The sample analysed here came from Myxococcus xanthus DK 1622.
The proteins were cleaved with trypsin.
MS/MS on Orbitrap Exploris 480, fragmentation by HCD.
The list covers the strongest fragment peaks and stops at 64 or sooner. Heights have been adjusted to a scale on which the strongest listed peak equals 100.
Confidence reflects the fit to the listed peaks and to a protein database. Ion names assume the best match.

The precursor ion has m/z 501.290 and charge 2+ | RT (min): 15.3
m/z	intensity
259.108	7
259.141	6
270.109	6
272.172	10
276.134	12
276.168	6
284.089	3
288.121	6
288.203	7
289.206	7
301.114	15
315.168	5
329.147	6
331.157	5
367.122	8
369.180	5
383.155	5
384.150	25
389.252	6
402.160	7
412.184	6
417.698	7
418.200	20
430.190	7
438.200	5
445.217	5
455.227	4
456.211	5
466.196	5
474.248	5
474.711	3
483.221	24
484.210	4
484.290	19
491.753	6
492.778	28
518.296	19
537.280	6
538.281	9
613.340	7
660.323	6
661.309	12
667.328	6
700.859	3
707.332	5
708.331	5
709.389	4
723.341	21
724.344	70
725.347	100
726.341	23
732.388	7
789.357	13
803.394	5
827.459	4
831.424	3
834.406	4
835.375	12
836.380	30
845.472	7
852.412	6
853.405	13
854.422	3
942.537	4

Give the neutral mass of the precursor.
From (m/z − 1.00728) × 2 we get 1000.565 Da.

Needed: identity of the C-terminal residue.
Residue: arginine (R).

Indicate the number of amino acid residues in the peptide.
Residue count: 8.

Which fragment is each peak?
y(2) +TR = 276.168; y(3) +L = 389.252; y(4) +E = 518.296; y(6) +VD = 732.388; y(7) +I = 845.472; b(4) = 484.290; b(5) +E = 613.340; b(7) +LT = 827.459; y(2)-NH3 = 259.141; b(6)-NH3 = 709.389; p-NH3 2+ = 492.778

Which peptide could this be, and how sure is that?
RIVDELTR
Confidence: 99%

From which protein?
Peptidase, S1C (Protease Do) subfamily (MXAN_4433, Q1D419), residues 242 to 249.

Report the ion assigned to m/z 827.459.
The annotation at m/z 827.459 is b(7), which stands for the first 7 residues (RIVDELT), charge 1+.

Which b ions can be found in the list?
b4, b5 and b7.

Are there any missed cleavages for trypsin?
No cut occurred after R1, so the count is 1.